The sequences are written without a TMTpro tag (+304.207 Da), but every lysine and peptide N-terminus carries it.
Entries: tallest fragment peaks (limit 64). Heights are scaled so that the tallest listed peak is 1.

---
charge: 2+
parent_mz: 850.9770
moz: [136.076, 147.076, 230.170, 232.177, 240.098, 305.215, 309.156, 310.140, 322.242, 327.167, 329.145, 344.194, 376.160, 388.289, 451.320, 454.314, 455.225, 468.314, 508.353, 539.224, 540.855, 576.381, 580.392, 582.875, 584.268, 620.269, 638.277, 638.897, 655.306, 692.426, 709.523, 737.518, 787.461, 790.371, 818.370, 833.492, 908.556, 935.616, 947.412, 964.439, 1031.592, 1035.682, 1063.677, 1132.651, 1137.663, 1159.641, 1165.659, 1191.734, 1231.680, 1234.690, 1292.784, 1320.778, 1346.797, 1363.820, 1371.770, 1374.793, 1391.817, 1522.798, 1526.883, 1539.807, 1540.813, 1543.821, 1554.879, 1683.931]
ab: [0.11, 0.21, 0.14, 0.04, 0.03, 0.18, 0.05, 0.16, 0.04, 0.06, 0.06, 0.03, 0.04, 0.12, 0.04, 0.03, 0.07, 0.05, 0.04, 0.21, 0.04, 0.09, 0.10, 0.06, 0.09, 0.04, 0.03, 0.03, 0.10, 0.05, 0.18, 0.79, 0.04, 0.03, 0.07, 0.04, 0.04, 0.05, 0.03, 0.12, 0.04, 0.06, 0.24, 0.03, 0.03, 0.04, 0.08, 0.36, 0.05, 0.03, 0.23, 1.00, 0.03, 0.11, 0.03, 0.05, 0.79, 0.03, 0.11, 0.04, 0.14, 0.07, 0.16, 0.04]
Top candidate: KPTQQEAYQ (99%)
Mass error: +0.2 ppm | Explained intensity: 72% | Protein's organism: Mus musculus | Order not shown by the fragments: P2-T3
Ion assignments:
- 147.076: y1 +Q
- 310.140: y2 +Y
- 638.277: y5 +QEA
- 964.439: y8 +PTQ
- 737.518: b1 +K
- 935.616: b3 +PT
- 1063.677: b4 +Q
- 1191.734: b5 +Q
- 1320.778: b6 +E
- 1391.817: b7 +A
- 1554.879: b8 +Y
- 620.269: y5-H2O
- 947.412: y8-NH3
- 1374.793: b7-NH3
- 709.523: a1
- 1035.682: a4
- 1292.784: a6
- 1363.820: a7
- 1526.883: a8
- 309.156: PTQ-H2O internal
- 327.167: PTQ internal
- 329.145: QEA internal
- 455.225: PTQQ internal
- 584.268: PTQQE internal
- 655.306: PTQQEA internal
- 136.076: imm Y
- 305.215: tag ion

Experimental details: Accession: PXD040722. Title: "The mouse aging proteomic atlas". The sample was prepared from Mus musculus. Recorded for this sample: strain: C57BL/6J; genotype: wild type; mixed in run: ages 6, 15, 24 and 30 months. Digest: trypsin. The mass spectrometer was Orbitrap Fusion Lumos.